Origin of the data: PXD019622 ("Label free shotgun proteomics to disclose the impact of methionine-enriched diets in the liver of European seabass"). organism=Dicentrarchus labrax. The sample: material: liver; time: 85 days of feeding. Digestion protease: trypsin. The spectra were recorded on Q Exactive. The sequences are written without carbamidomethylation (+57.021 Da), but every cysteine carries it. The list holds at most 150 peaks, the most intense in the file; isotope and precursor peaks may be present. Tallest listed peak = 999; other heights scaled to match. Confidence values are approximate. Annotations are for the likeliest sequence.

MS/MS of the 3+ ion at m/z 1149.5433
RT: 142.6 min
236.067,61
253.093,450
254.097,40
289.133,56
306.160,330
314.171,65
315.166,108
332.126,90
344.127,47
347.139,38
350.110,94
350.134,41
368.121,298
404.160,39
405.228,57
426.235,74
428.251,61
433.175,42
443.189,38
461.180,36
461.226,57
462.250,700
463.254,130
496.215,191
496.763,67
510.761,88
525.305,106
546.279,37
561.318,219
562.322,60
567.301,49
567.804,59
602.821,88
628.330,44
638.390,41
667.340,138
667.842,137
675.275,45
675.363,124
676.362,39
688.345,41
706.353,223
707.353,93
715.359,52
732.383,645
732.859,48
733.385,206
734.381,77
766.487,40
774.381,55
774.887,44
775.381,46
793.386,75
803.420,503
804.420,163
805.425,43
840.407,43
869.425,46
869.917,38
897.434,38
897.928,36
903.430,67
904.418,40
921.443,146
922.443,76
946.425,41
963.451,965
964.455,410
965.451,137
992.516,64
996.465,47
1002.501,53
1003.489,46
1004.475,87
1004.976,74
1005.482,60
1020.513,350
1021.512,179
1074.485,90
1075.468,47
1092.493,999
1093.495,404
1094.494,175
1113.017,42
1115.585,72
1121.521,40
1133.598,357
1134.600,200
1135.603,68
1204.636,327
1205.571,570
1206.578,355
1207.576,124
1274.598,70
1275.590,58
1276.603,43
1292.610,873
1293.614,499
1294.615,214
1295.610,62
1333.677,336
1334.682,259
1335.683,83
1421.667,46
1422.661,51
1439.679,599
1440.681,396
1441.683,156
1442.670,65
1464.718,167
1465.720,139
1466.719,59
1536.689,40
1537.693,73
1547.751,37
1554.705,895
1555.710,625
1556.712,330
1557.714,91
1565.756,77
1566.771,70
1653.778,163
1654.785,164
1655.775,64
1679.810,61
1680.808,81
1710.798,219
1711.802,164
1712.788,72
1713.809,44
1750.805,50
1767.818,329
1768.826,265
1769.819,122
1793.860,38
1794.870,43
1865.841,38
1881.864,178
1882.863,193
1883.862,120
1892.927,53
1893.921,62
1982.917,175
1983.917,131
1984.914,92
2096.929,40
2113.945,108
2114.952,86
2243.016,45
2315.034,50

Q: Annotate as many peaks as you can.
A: 306.160 -> y2 +MR, 405.228 -> y3 +V, 462.250 -> y4 +G, 561.318 -> y5 +V, 675.363 -> y6 +N, 732.383 -> y7 +G, 803.420 -> y8 +A, 963.451 -> y9 +C, 1092.493 -> y10 +E, 1205.571 -> y11 +L, 1292.610 -> y12 +S, 1439.679 -> y13 +F, 1554.705 -> y14 +D, 1653.778 -> y15 +V, 1710.798 -> y16 +G, 1767.818 -> y17 +G, 1881.864 -> y18 +N, 1982.917 -> y19 +T, 2113.945 -> y20 +M, 253.093 -> b2 +DH, 368.121 -> b3 +D, 496.215 -> b4 +K, 706.353 -> b6 +PI, 793.386 -> b7 +S, 921.443 -> b8 +Q, 461.226 -> b8 2+, 1020.513 -> b9 +V, 510.761 -> b9 2+, 1133.598 -> b10 +L, 567.301 -> b10 2+, 1204.636 -> b11 +A, 602.821 -> b11 2+, 1333.677 -> b12 +E, 667.340 -> b12 2+, 1464.718 -> b13 +M, 732.859 -> b13 2+, 1565.756 -> b14 +T, 1679.810 -> b15 +N, 840.407 -> b15 2+, 1793.860 -> b17 +GG, 897.434 -> b17 2+, 1892.927 -> b18 +V, 1004.475 -> b19 2+ +D, 1121.521 -> b21 2+ +FS, 289.133 -> y2-NH3, 715.359 -> y7-NH3, 946.425 -> y9-NH3, 1074.485 -> y10-H2O, 1075.468 -> y10-NH3, 1274.598 -> y12-H2O, 1421.667 -> y13-H2O, 1422.661 -> y13-NH3, 1536.689 -> y14-H2O, 1537.693 -> y14-NH3, 1750.805 -> y17-NH3, 2096.929 -> y20-NH3, 350.110 -> b3-H2O, 688.345 -> b6-H2O, 903.430 -> b8-H2O, 904.418 -> b8-NH3, 1002.501 -> b9-H2O, 1003.489 -> b9-NH3, 1115.585 -> b10-H2O, 1547.751 -> b14-H2O, 774.381 -> b14-H2O 2+, 992.516 -> a9, 314.171 -> internal LAE, 315.166 -> internal SQV, 332.126 -> internal AEM, 347.139 -> internal MTN, 350.134 -> internal DFS, 404.160 -> internal MTNG, 426.235 -> internal PISQ, 428.251 -> internal ISQV, 433.175 -> internal AEMT, 525.305 -> internal PISQV, 638.390 -> internal PISQVL, 254.097 -> b2 isotope, 463.254 -> y4 isotope, 562.322 -> y5 isotope, 567.804 -> b10 2+ isotope, 667.842 -> b12 2+ isotope, 676.362 -> y6 isotope, 707.353 -> b6 isotope, 733.385 -> y7 isotope, 774.887 -> b14-H2O 2+ isotope, 804.420 -> y8 isotope, 805.425 -> y8 2nd isotope, 897.928 -> b17 2+ isotope, 922.443 -> b8 isotope, 964.455 -> y9 isotope, 965.451 -> y9 2nd isotope, 1004.976 -> b19 2+ isotope, 1005.482 -> b19 2+ 2nd isotope, 1021.512 -> b9 isotope, 1093.495 -> y10 isotope, 1094.494 -> y10 2nd isotope, 1134.600 -> b10 isotope, 1135.603 -> b10 2nd isotope, 1206.578 -> y11 isotope, 1207.576 -> y11 2nd isotope, 1293.614 -> y12 isotope, 1294.615 -> y12 2nd isotope, 1295.610 -> y12 3rd isotope, 1334.682 -> b12 isotope, 1335.683 -> b12 2nd isotope, 1440.681 -> y13 isotope, 1441.683 -> y13 2nd isotope, 1465.720 -> b13 isotope, 1466.719 -> b13 2nd isotope, 1555.710 -> y14 isotope, 1556.712 -> y14 2nd isotope, 1557.714 -> y14 3rd isotope, 1566.771 -> b14 isotope, 1654.785 -> y15 isotope, 1655.775 -> y15 2nd isotope, 1680.808 -> b15 isotope, 1711.802 -> y16 isotope, 1768.826 -> y17 isotope, 1769.819 -> y17 2nd isotope, 1794.870 -> b17 isotope, 1882.863 -> y18 isotope, 1883.862 -> y18 2nd isotope, 1893.921 -> b18 isotope, 1983.917 -> y19 isotope, 1984.914 -> y19 2nd isotope, 2114.952 -> y20 isotope

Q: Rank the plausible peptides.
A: DHDKPISQVLAEMTNGGVDFSLECAGNVGVMR
Posterior probability: 0.98

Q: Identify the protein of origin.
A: Enoyl reductase (ER) domain-containing protein (A0A8P4G658), residues 279 to 310; number of other genes with the same peptide: 1.

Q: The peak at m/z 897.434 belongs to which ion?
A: m/z 897.434 represents b17 2+, namely the first 17 residues (DHDKPISQVLAEMTNGG), charge 2+.

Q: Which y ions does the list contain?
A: y2, y3, y4, y5, y6, y7, y8, y9, y10, y11, y12, y13, y14, y15, y16, y17, y18, y19 and y20.

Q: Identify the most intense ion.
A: m/z 1092.493 is identified as y10, representing the last 10 residues (ECAGNVGVMR), charge 1+.